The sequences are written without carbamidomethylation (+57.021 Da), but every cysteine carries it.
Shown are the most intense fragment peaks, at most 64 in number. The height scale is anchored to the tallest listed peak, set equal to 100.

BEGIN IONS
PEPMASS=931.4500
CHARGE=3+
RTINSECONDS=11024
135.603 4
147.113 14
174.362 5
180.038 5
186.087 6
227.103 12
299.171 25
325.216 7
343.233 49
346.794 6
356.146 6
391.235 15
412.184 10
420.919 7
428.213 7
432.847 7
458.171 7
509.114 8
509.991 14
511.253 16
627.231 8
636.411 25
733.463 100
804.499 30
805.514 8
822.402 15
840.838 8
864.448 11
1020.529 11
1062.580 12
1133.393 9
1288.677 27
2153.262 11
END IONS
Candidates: {"Q(deam)SVNVESILGNSCDPEEEAPPPVPVK": 0.40, "QSVNVESILGN(deam)SCDPEEEAPPPVPVK": 0.30, "QSVN(deam)VESILGNSCDPEEEAPPPVPVK": 0.20}
Positional isomers that this scan does not fully resolve.
From protein: Phosphoprotein associated with glycosphingolipid-enriched microdomains 1 (PAG1, Q9NWQ8)
Location: 238-263
Neutral mass: 2791.328 Da
Peak annotations, assuming the first: {"y1+": 147.113, "PE internal": 227.103, "y3+": 343.233, "PEE internal": 356.146, "PPPV internal": 391.235, "b4-H2O+": 412.184, "b5-H2O+": 511.253, "y6+": 636.411, "y7+": 733.463, "y8+": 804.499, "y10+": 1062.580, "y12+": 1288.677}

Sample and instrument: Biological source: Homo sapiens. Sample conditions: strain: HEK293T; material: cells; method: Q Exactive, data-dependent MS/MS. Digestion was done with trypsin. Fragmentation was carried out by HCD.